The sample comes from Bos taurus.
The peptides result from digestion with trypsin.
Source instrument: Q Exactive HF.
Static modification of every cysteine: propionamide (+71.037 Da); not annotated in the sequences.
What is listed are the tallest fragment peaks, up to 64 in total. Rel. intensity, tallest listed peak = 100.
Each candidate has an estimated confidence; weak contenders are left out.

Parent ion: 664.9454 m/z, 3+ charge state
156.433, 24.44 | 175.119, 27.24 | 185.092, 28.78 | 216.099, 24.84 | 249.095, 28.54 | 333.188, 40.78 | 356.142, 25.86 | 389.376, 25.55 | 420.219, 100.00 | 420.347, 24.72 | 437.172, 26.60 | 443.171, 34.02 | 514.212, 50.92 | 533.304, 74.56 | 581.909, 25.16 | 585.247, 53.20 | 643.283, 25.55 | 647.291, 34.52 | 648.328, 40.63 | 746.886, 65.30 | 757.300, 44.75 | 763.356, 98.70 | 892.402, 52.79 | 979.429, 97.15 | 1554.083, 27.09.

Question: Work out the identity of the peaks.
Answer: y1 (175.12), b2 (185.09), y3 (333.19), int(PEE) (356.14), y4 (420.22), b4 (443.17), b5 (514.21), y5 (533.30), b6 (585.25), y6 (648.33), b8 (757.30), y7 (763.36), y8 (892.40), y9 (979.43)

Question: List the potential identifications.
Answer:
1) SPEEAAGDQESEDDLSASR (confidence 0.99)